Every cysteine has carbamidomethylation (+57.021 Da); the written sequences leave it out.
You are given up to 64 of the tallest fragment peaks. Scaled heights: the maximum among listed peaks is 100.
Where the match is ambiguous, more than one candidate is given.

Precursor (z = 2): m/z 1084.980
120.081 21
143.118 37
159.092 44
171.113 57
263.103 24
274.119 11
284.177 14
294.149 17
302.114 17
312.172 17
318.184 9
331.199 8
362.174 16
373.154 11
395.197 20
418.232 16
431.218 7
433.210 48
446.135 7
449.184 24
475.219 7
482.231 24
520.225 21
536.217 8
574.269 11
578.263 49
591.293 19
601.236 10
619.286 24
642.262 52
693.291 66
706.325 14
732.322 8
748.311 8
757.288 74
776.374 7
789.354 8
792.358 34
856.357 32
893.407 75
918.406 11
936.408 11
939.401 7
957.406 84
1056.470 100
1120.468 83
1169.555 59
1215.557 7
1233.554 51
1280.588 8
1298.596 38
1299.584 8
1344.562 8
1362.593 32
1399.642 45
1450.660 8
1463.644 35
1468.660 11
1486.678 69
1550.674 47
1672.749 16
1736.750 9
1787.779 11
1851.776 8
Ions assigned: y9-CH4SO (1056.470); y8 (957.406); y9 (1120.468); y8-CH4SO (893.407); y6 (757.288); y13-CH4SO (1486.678); y6-CH4SO (693.291); y10-CH4SO (1169.555); b2 (171.113); y5 (642.262); y10 (1233.554); y5-CH4SO (578.263); b4 (433.210); y13 (1550.674); y12-CH4SO (1399.642); imm. W (159.092); y11-CH4SO (1298.596); a2 (143.118); y12 (1463.644); y7-CH4SO (792.358); y11 (1362.593); y7 (856.357); internal-FDW (449.184); b5 (619.286); internal-FD (263.103); y4 (482.231); imm. F (120.081); y3 (395.197); a5 (591.293); internal-DW (302.114); y2 (294.149); y14-CH4SO (1672.749); y4-CH4SO (418.232); internal-VFD (362.174); b6 (706.325); b8-H2O (918.406); internal-WS (274.119); b8 (936.408); y15-CH4SO (1787.779); y14 (1736.750); b3 (318.184); y3-CH4SO (331.199); y12 2+ (732.322); y15 (1851.776); b7-H2O (789.354); internal-FDWS (536.217); internal-STEL (431.218); y8-H2O (939.401)
Best candidate: AVFDWSTELYTVDCSTM[Oxidation]K
Confidence: 0.99
Modified residues: oxidation on M17
Molecular formula: C95H141N21O33S2
Matched intensity: 91%
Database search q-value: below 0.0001
Observed mass: 2167.945 Da

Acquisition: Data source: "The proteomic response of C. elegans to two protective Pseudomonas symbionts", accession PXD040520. Organism of origin: Caenorhabditis elegans. The digest was prepared with trypsin. Setup: Orbitrap Fusion Lumos, HCD.